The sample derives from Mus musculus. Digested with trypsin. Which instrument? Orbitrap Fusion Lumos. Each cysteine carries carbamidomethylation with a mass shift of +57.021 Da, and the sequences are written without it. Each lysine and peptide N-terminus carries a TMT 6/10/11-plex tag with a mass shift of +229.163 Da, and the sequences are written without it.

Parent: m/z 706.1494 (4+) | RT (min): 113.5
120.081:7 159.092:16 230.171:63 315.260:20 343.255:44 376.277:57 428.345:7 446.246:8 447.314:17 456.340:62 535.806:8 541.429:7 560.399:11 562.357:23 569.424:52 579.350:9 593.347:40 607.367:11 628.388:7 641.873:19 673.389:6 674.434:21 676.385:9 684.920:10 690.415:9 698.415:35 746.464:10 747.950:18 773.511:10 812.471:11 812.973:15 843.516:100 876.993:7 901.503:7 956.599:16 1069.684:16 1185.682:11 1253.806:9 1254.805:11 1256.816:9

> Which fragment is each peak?
230.171 is whole tag, 376.277 is y1, 593.347 is b5++, 698.415 is b7++, 562.357 is y2, 641.873 is b6++, 747.950 is b8++, 159.092 is imm. W, 812.973 is b9++ isotope, 812.471 is b9++, 1185.682 is b5, 773.511 is b2, 690.415 is y3, 876.993 is b10++, 673.389 is y3-NH3

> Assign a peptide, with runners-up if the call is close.
* WKPWEPLVEEPPANQWK (very high)

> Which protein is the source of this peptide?
NADH dehydrogenase [ubiquinone] 1 alpha subcomplex subunit 5 (Ndufa5, Q9CPP6), residues 97 to 113.

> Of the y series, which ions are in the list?
y1, y2 and y3.